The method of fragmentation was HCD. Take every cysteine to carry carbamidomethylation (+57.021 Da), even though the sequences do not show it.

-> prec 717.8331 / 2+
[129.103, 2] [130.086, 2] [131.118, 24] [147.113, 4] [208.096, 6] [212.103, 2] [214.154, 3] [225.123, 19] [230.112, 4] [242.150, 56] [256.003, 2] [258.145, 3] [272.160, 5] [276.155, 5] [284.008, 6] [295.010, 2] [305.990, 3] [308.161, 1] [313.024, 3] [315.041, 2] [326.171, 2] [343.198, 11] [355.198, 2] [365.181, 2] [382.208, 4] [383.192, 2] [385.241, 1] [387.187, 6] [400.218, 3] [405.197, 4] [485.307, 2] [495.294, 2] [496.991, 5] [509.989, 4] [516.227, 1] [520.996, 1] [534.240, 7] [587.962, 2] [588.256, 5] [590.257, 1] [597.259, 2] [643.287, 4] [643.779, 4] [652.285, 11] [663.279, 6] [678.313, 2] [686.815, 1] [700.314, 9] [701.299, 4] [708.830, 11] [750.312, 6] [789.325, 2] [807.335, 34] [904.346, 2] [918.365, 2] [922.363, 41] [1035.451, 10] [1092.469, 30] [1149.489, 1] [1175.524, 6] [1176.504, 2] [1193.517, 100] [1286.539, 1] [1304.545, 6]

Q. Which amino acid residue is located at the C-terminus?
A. Lysine (K)

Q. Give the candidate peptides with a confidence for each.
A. LQTGLDGSEEEEK 0.99

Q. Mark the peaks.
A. 129.103 y1-H2O; 130.086 y1-NH3; 147.113 y1; 212.103 internal QT-H2O; 214.154 a2; 225.123 b2-NH3; 230.112 internal QT; 242.150 b2; 258.145 y2-H2O; 272.160 internal TGL; 276.155 y2; 326.171 b3-NH3; 343.198 b3; 382.208 b4-H2O; 383.192 b4-NH3; 387.187 y3-H2O; 400.218 b4; 405.197 y3; 495.294 b5-H2O; 516.227 y4-H2O; 534.240 y4; 588.256 y11-H2O(2+); 597.259 y11(2+); 652.285 y12-H2O(2+); 663.279 y5; 708.830 parent-H2O(2+); 750.312 y6; 789.325 y7-H2O; 807.335 y7; 904.346 y8-H2O; 922.363 y8; 1035.451 y9; 1092.469 y10; 1193.517 y11; 1304.545 y12-NH3

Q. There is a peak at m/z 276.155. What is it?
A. m/z 276.155, ion y2, the last 2 residues (EK), charge 1+.